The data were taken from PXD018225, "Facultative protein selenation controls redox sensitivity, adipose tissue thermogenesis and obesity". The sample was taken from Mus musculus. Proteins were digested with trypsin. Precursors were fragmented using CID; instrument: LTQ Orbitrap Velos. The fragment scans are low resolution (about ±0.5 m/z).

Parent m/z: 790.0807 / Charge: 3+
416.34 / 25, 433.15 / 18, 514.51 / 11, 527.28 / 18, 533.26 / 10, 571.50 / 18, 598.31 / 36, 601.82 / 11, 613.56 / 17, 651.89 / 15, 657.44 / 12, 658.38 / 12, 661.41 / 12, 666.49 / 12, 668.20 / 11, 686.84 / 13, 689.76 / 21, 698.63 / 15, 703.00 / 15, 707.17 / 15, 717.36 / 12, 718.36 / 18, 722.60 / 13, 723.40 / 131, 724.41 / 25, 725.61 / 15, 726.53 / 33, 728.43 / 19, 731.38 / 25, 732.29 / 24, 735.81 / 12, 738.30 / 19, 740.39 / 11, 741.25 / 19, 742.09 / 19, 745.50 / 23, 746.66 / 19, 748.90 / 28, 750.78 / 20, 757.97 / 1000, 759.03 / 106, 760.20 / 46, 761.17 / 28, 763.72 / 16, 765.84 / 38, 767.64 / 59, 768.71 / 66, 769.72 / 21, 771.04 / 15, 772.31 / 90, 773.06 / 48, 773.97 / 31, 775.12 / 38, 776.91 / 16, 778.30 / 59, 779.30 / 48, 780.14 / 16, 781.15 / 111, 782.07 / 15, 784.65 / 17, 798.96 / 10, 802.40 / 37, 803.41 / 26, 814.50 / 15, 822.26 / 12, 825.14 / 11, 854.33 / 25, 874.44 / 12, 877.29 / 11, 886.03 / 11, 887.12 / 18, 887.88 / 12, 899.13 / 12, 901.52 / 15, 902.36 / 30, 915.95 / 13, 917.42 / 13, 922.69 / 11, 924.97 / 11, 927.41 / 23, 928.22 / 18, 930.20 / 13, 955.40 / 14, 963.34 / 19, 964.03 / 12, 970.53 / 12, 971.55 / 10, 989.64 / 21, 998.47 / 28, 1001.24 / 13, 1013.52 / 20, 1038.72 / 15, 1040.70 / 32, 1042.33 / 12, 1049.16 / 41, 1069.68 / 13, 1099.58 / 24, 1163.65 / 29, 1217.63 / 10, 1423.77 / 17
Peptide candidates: {"[+229.1629]-EINQVQVNATNNNNAAATPR": 0.90}
Elemental formula: C94[13C]4H163N32[15N]O35
Monoisotopic mass: 2367.2094 Da
Backbone bonds with an ion: 3 of 19
Protein's organism: Mus musculus
Neutral mass: 2367.220 Da
Residues the ladder does not order: E1-A15, P19-R20
Identified fragments:
- b15++, 927.41
- b17++, 998.47
- b18++, 1049.16
- b17-H2O++, 989.64